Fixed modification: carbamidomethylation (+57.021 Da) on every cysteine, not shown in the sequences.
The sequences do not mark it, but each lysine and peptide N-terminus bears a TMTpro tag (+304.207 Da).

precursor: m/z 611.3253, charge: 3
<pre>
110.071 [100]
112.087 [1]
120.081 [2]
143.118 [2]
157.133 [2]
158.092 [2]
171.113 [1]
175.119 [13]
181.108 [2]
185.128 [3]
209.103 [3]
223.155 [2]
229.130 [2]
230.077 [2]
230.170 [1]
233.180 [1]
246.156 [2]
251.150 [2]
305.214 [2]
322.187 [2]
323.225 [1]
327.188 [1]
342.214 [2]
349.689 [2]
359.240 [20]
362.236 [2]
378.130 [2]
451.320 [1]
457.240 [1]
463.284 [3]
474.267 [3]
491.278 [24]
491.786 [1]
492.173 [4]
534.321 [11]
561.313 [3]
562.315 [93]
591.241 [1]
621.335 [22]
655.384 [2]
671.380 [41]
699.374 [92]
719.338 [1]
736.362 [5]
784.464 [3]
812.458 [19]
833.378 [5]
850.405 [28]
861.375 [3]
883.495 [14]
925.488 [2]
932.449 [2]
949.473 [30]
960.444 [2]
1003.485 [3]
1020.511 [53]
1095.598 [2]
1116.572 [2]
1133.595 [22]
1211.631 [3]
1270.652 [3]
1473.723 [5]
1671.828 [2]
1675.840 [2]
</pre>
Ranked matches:
1. GEAHLAVNDFDLAR: secure
PTMs: only the fixed ones; Mass error: -0.5 ppm; Share of listed intensity explained: 96%; Cleavages seen: 13 of 13
What each peak is: 110.07 -> imm H, 112.09 -> imm R-NH3, 120.08 -> imm F, 143.12 -> AV-CO internal, 157.13 -> LA-CO internal, 158.09 -> y1-NH3+, 171.11 -> AV internal, 175.12 -> y1+, 181.11 -> AH-CO internal, 185.13 -> LA internal, 209.10 -> AH internal, 223.16 -> HL-CO internal, 229.13 -> y2-NH3+, 230.08 -> ND internal, 246.16 -> y2+, 251.15 -> HL internal, 305.21 -> whole tag, 322.19 -> AHL internal, 342.21 -> y3-NH3+, 359.24 -> y3+, 362.24 -> b1+, 378.13 -> DFD internal, 457.24 -> y4-NH3+, 463.28 -> a2+, 474.27 -> y4+, 491.28 -> b2+, 491.79 -> b7++, 492.17 -> NDFD internal, 534.32 -> a3+, 562.32 -> b3+, 621.34 -> y5+, 671.38 -> a4+, 699.37 -> b4+, 719.34 -> y6-NH3+, 736.36 -> y6+, 784.46 -> a5+, 812.46 -> b5+, 833.38 -> y7-NH3+, 850.41 -> y7+, 883.50 -> b6+, 932.45 -> y8-NH3+, 949.47 -> y8+, 1003.49 -> y9-NH3+, 1020.51 -> y9+, 1116.57 -> y10-NH3+, 1133.60 -> y10+, 1211.63 -> b9+, 1270.65 -> y11+, 1473.72 -> b11+

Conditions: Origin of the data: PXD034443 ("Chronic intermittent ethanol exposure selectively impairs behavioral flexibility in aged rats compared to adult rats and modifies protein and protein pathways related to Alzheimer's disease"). Biological source: Rattus norvegicus. Conditions of this sample: material: hippocampus; time: aged (70 weeks old at start); tmt mix: ethanol gavage and water gavage rats; fraction: 16. The proteins had been digested by trypsin. MS instrument: Q Exactive HF.